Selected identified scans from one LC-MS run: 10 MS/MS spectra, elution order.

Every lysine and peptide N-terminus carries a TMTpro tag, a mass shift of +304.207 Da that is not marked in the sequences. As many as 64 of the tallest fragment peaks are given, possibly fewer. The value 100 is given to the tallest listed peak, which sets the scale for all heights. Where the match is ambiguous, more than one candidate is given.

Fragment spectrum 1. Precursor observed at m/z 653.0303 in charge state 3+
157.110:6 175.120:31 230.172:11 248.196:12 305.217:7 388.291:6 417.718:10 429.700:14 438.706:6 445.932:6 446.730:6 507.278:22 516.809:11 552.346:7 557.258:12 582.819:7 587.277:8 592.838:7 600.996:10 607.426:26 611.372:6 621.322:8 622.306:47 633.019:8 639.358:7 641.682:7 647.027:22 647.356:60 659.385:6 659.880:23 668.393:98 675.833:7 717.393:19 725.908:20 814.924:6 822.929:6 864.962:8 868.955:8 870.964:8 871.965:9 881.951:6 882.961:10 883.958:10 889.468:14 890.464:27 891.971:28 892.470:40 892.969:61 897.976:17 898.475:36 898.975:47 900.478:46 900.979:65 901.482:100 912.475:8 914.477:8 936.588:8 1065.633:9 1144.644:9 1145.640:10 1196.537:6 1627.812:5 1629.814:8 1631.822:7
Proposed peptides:
1. SDDNRESLEKR: near certain, 99%
Peak identities: 157.110 (y1-H2O); 175.120 (y1); 305.217 (cleaved tag); 445.932 (y8^3); 446.730 (b5^2); 507.278 (b2); 607.426 (y2); 611.372 (y7^2); 622.306 (b3); 647.027 (prec-H2O^3); 647.356 (prec-NH3^3); 659.385 (y8-H2O^2); 659.880 (y8-NH3^2); 668.393 (y8^2); 675.833 (b9^2); 717.393 (y9-NH3^2); 725.908 (y9^2); 936.588 (y5); 1065.633 (y6)

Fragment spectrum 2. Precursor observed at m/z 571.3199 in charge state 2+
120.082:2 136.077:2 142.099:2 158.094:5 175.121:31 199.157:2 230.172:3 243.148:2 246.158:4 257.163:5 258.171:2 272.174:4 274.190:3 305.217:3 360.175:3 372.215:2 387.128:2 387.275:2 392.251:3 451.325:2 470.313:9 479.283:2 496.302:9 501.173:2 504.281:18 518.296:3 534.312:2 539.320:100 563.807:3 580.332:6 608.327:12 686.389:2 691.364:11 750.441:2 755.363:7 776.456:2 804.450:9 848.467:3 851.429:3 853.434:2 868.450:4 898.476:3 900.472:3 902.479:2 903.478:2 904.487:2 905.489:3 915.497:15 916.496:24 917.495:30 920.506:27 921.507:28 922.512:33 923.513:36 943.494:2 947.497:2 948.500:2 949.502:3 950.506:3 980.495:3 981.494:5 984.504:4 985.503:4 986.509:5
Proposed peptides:
1. SSEM[+15.9949]LVR: near certain, 99%
Peak identities: 158.094 (y1-NH3); 175.121 (y1); 257.163 (y2-NH3); 274.190 (y2); 305.217 (cleaved tag); 387.275 (y3); 392.251 (b1); 470.313 (y4-CH4SO); 479.283 (b2); 534.312 (y4); 539.320 (prec-CH4SO^2); 580.332 (a3); 608.327 (b3); 686.389 (y6-CH4SO); 691.364 (b4-CH4SO); 755.363 (b4); 804.450 (b5-CH4SO); 868.450 (b5); 949.502 (b6-H2O); 950.506 (b6-H2O+i)

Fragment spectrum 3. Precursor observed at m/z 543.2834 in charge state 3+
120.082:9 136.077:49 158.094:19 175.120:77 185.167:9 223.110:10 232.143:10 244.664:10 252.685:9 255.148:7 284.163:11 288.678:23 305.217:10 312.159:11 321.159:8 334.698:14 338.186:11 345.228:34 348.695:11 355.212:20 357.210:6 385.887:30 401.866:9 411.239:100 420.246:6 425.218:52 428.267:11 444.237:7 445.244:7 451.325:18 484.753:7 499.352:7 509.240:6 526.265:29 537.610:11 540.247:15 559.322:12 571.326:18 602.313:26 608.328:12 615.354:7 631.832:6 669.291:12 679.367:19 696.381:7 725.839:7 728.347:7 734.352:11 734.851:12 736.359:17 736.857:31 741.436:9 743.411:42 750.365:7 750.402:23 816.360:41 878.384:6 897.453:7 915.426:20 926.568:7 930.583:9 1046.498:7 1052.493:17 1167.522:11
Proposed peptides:
1. RDHVFEDSYR: near certain, 99%
Peak identities: 120.082 (immonium F); 136.077 (immonium Y); 158.094 (y1-NH3); 175.120 (y1); 288.678 (b2^2); 305.217 (cleaved tag); 321.159 (y2-NH3); 338.186 (y2); 348.695 (b3-NH3^2); 357.210 (b3^2); 425.218 (y3); 537.610 (prec-NH3^3); 540.247 (y4); 559.322 (b2-NH3); 602.313 (b7^2); 669.291 (y5); 696.381 (b3-NH3); 816.360 (y6); 915.426 (y7); 1052.493 (y8); 1167.522 (y9)

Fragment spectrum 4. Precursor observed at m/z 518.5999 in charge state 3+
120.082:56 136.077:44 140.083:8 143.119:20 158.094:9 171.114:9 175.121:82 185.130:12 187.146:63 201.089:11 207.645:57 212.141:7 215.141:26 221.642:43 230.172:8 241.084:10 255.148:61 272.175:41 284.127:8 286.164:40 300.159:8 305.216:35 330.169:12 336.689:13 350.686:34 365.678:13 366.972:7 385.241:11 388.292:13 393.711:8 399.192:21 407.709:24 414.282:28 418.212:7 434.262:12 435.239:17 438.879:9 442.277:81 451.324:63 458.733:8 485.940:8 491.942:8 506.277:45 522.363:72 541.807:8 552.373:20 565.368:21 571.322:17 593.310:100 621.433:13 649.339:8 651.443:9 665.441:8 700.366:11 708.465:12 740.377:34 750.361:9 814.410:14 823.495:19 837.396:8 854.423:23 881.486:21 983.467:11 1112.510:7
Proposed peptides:
1. HEENFSAYPR: near certain, 99%
Peak identities: 120.082 (immonium F); 136.077 (immonium Y); 158.094 (y1-NH3); 175.121 (y1); 221.642 (b1^2); 255.148 (y2-NH3); 272.175 (y2); 286.164 (b2^2); 305.216 (cleaved tag); 350.686 (b3^2); 399.192 (b4-NH3^2); 407.709 (b4^2); 414.282 (a1); 418.212 (y3-NH3); 435.239 (y3); 442.277 (b1); 506.277 (y4); 571.322 (b2); 593.310 (y5); 700.366 (b3); 740.377 (y6); 814.410 (b4); 837.396 (y7-NH3); 854.423 (y7); 983.467 (y8); 1112.510 (y9)

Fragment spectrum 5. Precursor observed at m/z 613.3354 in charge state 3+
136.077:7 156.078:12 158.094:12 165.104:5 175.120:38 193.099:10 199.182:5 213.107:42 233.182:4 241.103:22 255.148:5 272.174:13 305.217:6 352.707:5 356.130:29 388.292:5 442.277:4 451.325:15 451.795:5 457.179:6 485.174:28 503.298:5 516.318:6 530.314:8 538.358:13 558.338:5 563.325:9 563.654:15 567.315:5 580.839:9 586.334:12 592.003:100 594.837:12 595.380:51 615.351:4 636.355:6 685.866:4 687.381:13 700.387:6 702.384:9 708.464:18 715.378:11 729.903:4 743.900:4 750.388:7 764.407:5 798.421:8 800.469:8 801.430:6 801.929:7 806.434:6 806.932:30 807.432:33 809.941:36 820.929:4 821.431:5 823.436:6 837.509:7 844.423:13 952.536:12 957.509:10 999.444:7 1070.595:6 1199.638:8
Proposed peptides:
1. NRELLEEM[+15.9949]QSLR: very likely, 90%
Peak identities: 158.094 (y1-NH3); 175.120 (y1); 305.217 (cleaved tag); 352.707 (b3^2); 503.298 (y4); 530.314 (b6^2); 558.338 (b2-NH3); 586.334 (y5-CH4SO); 592.003 (prec-CH4SO^3); 594.837 (b7^2); 687.381 (b3-NH3); 715.378 (y6-CH4SO); 800.469 (b4-NH3); 823.436 (b11-H2O^2); 844.423 (y7-CH4SO); 957.509 (y8-CH4SO); 1070.595 (y9-CH4SO); 1199.638 (y10-CH4SO)

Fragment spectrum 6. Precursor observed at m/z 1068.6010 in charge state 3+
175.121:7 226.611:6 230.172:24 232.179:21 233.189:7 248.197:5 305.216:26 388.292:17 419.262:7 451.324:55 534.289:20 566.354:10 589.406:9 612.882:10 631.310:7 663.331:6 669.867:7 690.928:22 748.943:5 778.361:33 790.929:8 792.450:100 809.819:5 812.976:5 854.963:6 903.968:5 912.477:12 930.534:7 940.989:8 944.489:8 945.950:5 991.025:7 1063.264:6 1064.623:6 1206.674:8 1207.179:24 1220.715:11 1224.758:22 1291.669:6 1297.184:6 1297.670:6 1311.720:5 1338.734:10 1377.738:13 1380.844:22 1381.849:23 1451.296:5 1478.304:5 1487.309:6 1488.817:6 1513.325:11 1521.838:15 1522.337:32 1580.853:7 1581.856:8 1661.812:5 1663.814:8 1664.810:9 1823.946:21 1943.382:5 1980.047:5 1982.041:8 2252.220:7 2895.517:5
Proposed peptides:
1. NDEDQKIEQDGVKPEDK: near certain, 99%
Peak identities: 305.216 (cleaved tag); 419.262 (b1); 451.324 (y1); 534.289 (b2); 566.354 (y2); 589.406 (GVK internal); 612.882 (y5^2); 663.331 (b3); 669.867 (b6^2); 690.928 (y7^2); 778.361 (b4); 790.929 (b8^2); 792.450 (y4); 854.963 (b9^2); 903.968 (b10-NH3^2); 912.477 (b10^2); 940.989 (b11^2); 1206.674 (b13^2); 1224.758 (y5); 1338.734 (b6); 1380.844 (y7); 1381.849 (y7+i); 1580.853 (b8); 1581.856 (b8+i); 1823.946 (b10); 1980.047 (b12)

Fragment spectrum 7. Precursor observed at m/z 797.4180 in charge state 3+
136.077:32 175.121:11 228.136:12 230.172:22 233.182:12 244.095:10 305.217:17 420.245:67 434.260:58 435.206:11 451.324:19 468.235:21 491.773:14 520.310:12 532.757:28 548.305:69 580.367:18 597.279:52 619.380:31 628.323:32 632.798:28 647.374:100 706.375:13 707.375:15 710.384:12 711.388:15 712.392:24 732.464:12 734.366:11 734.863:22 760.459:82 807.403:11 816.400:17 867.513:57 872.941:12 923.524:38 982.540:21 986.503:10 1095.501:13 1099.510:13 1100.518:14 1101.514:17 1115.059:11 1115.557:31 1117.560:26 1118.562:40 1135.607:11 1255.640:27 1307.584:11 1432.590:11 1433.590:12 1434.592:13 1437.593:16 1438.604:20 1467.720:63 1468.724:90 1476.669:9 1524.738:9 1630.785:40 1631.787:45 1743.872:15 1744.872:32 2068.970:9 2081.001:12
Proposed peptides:
1. DQVIYPDSADDMREK: near certain, 99%
Peak identities: 136.077 (immonium Y); 228.136 (QV internal); 305.217 (cleaved tag); 420.245 (b1); 434.260 (y4^2); 451.324 (y1); 491.773 (y5^2); 520.310 (a2); 548.305 (b2); 580.367 (y2); 619.380 (a3); 628.323 (y8^2); 647.374 (b3); 732.464 (a4); 734.366 (y10^2); 760.459 (b4); 867.513 (y4); 923.524 (b5); 982.540 (y5); 1135.607 (b7); 1255.640 (y8); 1467.720 (y10); 1468.724 (y10+i); 1630.785 (y11); 1631.787 (y11+i); 1743.872 (y12); 1744.872 (y12+i)

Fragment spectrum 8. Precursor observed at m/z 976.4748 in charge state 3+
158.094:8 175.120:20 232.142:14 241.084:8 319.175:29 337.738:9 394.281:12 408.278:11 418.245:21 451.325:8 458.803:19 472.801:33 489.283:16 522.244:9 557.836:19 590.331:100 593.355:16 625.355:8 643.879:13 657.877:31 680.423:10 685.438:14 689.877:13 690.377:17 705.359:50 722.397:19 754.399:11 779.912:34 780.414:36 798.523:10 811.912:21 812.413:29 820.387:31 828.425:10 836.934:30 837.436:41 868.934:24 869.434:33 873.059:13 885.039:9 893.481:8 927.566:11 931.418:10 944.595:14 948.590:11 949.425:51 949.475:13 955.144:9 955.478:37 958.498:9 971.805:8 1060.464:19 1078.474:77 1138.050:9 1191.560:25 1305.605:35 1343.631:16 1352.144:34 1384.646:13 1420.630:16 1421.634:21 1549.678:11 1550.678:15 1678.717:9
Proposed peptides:
1. RQILEM[+15.9949]SAEEDNLEEDDTAVSGR: near certain, 99%
Peak identities: 158.094 (y1-NH3); 175.120 (y1); 232.142 (y2); 319.175 (y3); 408.278 (b4^2); 418.245 (y4); 472.801 (b5^2); 489.283 (y5); 590.331 (y6); 625.355 (b8^2); 685.438 (b3-NH3); 689.877 (b9^2); 690.377 (b9^2+i); 705.359 (y7); 754.399 (b10^2); 798.523 (b4-NH3); 811.912 (b11^2); 812.413 (b11^2+i); 820.387 (y8); 868.934 (b12^2); 869.434 (b12^2+i); 927.566 (b5-NH3); 931.418 (y9-H2O); 944.595 (b5); 949.425 (y9); 955.144 (prec-CH4SO^3); 1060.464 (y10-H2O); 1078.474 (y10); 1191.560 (y11); 1305.605 (y12); 1420.630 (y13); 1421.634 (y13+i); 1549.678 (y14); 1550.678 (y14+i); 1678.717 (y15)

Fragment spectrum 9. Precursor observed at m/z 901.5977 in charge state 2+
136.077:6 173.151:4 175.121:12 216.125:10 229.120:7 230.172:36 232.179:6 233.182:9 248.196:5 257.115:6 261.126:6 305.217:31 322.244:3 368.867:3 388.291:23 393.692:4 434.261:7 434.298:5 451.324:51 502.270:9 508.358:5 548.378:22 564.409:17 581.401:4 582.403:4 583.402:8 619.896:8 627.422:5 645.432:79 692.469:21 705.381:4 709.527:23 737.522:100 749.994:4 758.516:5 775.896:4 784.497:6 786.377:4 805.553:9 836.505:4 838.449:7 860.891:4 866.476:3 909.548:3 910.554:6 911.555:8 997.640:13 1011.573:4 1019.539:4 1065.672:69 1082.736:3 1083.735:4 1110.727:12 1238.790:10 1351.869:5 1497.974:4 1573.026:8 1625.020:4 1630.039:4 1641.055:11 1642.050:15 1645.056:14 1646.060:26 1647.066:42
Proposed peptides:
1. KPYIQLK: near certain, 98%
Peak identities: 136.077 (immonium Y); 261.126 (PY internal); 305.217 (cleaved tag); 434.298 (y1-NH3); 451.324 (y1); 502.270 (PYIQ internal); 564.409 (y2); 619.896 (b5^2); 692.469 (y3); 709.527 (a1); 737.522 (b1); 805.553 (y4); 997.640 (b3); 1065.672 (y6); 1082.736 (a4); 1083.735 (a4+i); 1110.727 (b4); 1238.790 (b5); 1351.869 (b6)

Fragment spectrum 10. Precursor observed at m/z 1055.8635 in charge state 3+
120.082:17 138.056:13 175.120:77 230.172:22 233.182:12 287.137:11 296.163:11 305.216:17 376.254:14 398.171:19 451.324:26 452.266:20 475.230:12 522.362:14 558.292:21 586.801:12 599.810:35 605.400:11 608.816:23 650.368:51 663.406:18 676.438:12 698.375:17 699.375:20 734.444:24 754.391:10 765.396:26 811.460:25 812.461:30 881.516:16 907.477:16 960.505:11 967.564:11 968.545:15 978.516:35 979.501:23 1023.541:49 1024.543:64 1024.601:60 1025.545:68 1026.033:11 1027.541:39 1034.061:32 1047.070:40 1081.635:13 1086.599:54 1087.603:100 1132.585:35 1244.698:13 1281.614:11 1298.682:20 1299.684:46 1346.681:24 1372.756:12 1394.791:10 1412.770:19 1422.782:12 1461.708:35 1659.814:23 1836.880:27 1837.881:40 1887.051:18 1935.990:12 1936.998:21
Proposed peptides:
1. LDSEASAHTLPEDTLTFEEAVATNSGR: very likely, 90%
Peak identities: 120.082 (immonium F); 175.120 (y1); 305.216 (cleaved tag); 558.292 (b8^2); 599.810 (b9-H2O^2); 608.816 (b9^2); 907.477 (b6); 960.505 (b7-H2O); 978.516 (b7); 1281.614 (y12); 1836.880 (y17); 1837.881 (y17+i)

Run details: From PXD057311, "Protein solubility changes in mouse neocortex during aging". Organism: Mus musculus. The sample: run type: fraction series; material: neocortex; fraction: basic pH fraction 42. Proteolysis was carried out with trypsin. Instrument used: Orbitrap Exploris 480. Fragmentation used: HCD.